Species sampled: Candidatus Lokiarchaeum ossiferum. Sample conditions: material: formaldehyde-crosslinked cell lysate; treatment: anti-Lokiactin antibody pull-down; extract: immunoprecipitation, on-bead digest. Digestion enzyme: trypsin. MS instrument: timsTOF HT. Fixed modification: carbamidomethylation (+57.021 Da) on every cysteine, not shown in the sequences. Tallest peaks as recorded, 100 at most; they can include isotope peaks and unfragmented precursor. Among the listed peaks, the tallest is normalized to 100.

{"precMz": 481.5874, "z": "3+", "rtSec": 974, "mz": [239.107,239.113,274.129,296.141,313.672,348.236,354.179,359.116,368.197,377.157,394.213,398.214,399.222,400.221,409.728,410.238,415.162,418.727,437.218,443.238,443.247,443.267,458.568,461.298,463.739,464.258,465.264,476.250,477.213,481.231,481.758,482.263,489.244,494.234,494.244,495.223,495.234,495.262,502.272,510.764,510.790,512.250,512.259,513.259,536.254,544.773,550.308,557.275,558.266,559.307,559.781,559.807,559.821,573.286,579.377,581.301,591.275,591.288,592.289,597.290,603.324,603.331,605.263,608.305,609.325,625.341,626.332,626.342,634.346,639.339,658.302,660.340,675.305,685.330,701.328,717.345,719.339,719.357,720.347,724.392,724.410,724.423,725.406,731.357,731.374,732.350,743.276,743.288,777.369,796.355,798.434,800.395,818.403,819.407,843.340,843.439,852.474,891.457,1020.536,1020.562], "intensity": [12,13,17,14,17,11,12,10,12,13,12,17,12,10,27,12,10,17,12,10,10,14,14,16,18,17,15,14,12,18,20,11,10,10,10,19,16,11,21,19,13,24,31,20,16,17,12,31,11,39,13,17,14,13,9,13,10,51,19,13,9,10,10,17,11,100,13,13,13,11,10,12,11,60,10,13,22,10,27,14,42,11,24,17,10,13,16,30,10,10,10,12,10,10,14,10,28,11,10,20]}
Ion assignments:
- y4+, 398.214
- y5+, 512.259
- y6+, 625.341
- y7+, 724.410
- y8+, 852.474
- y10+, 1020.562
- y10++, 510.790
- y11++, 559.307
- b2+, 239.113
- b6+, 591.288
- b7+, 719.339
- b8+, 818.403
- y5-NH3+, 495.234
- y6-NH3+, 608.305
- y10-NH3++, 502.272
- b6-H2O+, 573.286
- b7-H2O+, 701.328
- b8-H2O+, 800.395
- internal VINH, 464.258
- y5+ iso1, 513.259
- y11++ iso1, 559.807
- b6+ iso1, 592.289
- y6+ iso1, 626.342
- b8+ iso1, 819.407
Peptide matches: {"THSPPAQVINHGGK": "99%"}
Monoisotopic mass: 1441.7426 Da
Precursor error: -1.6 ppm
Backbone bonds with an ion: 8 of 13
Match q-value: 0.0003